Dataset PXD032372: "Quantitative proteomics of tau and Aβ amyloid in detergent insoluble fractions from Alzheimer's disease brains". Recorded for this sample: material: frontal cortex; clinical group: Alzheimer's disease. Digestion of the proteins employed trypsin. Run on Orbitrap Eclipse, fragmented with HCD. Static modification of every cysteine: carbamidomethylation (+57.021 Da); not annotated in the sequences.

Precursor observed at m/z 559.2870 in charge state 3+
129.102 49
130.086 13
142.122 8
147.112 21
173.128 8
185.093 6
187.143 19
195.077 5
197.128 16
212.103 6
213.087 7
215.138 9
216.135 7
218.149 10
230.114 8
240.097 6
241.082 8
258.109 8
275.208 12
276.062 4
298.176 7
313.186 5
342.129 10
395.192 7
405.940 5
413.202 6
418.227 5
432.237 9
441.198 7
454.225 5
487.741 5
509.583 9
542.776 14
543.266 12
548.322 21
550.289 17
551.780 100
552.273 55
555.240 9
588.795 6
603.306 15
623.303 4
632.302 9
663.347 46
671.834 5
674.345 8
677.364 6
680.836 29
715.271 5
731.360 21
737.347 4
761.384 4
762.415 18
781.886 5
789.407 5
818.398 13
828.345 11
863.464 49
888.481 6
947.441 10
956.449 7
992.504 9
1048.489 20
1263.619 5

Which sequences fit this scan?
LTTPSKTEGSAGQAEAK 99%

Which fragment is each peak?
y(1)-H2O at 129.102, y(1)-NH3 at 130.086, y(1) at 147.112, a(2) at 187.143, b(2)-H2O at 197.128, b(2) at 215.138, y(2) at 218.149, b(3)-H2O at 298.176, int PSK at 313.186, y(4) at 418.227, y(14)+++ at 454.225, y(12)++ at 588.795, y(6) at 603.306, y(13)-H2O++ at 623.303, y(14)-H2O++ at 671.834, y(7) at 674.345, y(14)++ at 680.836, y(15)++ at 731.360, y(16)++ at 781.886, y(9) at 818.398, y(10) at 947.441, y(11) at 1048.489, y(13) at 1263.619